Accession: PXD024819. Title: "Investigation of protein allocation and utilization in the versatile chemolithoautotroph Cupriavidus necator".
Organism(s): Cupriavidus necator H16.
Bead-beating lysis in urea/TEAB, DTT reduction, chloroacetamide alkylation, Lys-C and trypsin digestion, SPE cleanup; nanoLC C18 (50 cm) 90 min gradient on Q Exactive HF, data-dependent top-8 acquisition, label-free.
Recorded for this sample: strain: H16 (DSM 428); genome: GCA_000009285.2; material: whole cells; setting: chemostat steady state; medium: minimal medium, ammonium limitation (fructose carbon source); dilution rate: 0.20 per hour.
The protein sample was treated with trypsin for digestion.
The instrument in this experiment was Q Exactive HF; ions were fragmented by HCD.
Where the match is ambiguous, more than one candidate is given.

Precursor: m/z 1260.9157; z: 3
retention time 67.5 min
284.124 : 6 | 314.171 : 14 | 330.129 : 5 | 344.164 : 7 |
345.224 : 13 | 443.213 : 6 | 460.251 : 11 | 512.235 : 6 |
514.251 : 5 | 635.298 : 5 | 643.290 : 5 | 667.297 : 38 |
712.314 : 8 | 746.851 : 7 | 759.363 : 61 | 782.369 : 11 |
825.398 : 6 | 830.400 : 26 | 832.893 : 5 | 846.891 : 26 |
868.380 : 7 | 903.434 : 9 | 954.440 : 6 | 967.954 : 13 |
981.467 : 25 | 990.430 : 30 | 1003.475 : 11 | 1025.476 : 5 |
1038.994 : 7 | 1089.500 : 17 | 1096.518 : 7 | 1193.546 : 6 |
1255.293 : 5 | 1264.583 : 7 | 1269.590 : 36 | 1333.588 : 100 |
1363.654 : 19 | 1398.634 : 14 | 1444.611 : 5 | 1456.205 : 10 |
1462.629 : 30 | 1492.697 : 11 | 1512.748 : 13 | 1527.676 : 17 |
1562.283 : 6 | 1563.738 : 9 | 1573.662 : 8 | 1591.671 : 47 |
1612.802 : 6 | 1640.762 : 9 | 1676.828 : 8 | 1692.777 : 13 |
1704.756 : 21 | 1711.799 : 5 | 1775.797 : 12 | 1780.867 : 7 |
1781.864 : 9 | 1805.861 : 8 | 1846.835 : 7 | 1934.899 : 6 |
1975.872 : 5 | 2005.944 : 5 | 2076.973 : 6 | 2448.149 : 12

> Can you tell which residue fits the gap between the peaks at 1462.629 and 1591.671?
The gap comes to 129.042. The residue that fits is glutamate (E), residue mass 129.043.

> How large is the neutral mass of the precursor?
(m/z − 1.00728) × 3 = 3779.725 Da.

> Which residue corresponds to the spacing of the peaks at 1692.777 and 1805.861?
The two peaks differ by 113.084; this matches leucine or isoleucine (L/I), residue mass 113.084.

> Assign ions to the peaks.
mz,ion
345.224,y3
460.251,y4
759.363,y7
830.400,y8
990.430,y9
1089.500,y10
1333.588,y12
667.297,y12²⁺
1462.629,y13
1591.671,y14
1704.756,y15
1775.797,y16
1846.835,y17
1975.872,y18
868.380,b8
981.467,b9
1193.546,b11
1264.583,b12
1363.654,b13
1492.697,b14
746.851,b14²⁺
1563.738,b15
782.369,b15²⁺
1692.777,b16
846.891,b16²⁺
1805.861,b17
903.434,b17²⁺
1934.899,b18
967.954,b18²⁺
2005.944,b19
1003.475,b19²⁺
2076.973,b20
1038.994,b20²⁺
2448.149,b23
1269.590,y12-CH4SO
635.298,y12-CH4SO²⁺
1398.634,y13-CH4SO
1444.611,y13-H2O
1527.676,y14-CH4SO
1573.662,y14-H2O
1640.762,y15-CH4SO
1711.799,y16-CH4SO
284.124,int PDA
314.171,int AEI
330.129,int EAE
344.164,int PM(+15.99)V
443.213,int EAEI
512.235,int PDAVE

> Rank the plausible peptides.
FFSADGDKLPDAVEAEIEAAIEEPM(+15.99)VC(+57.02)APSDDLGR (confidence 0.99)

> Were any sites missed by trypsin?
1 in total, after K8.

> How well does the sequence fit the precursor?
The expected m/z is 1260.9134, making the error +1.9 ppm.

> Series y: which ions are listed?
y3, y4, y7, y8, y9, y10, y12, y13, y14, y15, y16, y17 and y18.

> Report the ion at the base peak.
The peak at m/z 1333.588 belongs to y12, i.e. the last 12 residues (PMVCAPSDDLGR), charge 1+.